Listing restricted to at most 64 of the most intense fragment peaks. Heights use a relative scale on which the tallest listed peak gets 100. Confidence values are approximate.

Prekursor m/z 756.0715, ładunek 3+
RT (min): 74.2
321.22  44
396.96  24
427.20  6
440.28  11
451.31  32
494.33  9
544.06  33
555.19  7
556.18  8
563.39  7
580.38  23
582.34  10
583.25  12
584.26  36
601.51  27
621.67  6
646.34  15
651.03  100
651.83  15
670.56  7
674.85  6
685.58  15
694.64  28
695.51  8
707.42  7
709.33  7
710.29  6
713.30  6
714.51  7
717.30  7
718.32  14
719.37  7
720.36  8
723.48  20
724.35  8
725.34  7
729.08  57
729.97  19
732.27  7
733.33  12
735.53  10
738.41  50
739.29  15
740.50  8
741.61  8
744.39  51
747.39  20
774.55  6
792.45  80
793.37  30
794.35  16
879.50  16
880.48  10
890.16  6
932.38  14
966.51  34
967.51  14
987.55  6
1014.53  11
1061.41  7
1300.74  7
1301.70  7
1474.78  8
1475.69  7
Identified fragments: 396.96 is y4²⁺, 440.28 is y5²⁺, 451.31 is y1, 494.33 is b6²⁺, 544.06 is b7²⁺, 563.39 is y2-NH3, 580.38 is y2, 601.51 is b8²⁺, 646.34 is b3, 651.03 is b9²⁺, 685.58 is b10-H2O²⁺, 694.64 is b10²⁺, 729.08 is b11-H2O²⁺, 774.55 is y4-H2O, 792.45 is y4, 793.37 is y4+i, 879.50 is y5, 880.48 is y5+i, 966.51 is y6, 967.51 is y6+i, 987.55 is b6, 1300.74 is b9, 1301.70 is b9+i, 1474.78 is b11, 1475.69 is b11+i
Candidates:
1) (+304.21)-LLDPEDVDVSSPDEK(+304.21) (confidence 99%)
Modified residues: a TMTpro tag on the N-terminus and a TMTpro tag on K15 | Elemental formula: C86[13C]14H162N18[15N]4O36 | Monoisotopic mass: 2265.1873 Da | Error: +2.4 ppm

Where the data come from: The origin of the sample is Homo sapiens. The study used BioID proximity labelling to identify proteins near the receptor tyrosine kinase ALK in neuroblastoma cells. Cells expressing inducible ALK-BirA* fusions were stimulated with ALKAL ligands with or without the ALK inhibitor lorlatinib. Biotinylated proteins were pulled down and quantified by TMT multiplexing. Sample conditions: strain: neuroblastoma cell line expressing inducible ALK-BirA*; material: cells; extract: streptavidin pull-down of biotinylated proteins. Proteolytic enzyme: trypsin. MS instrument: Orbitrap Fusion Lumos | fragmentation: CID. MS2 resolution: low (0.5 m/z tolerance).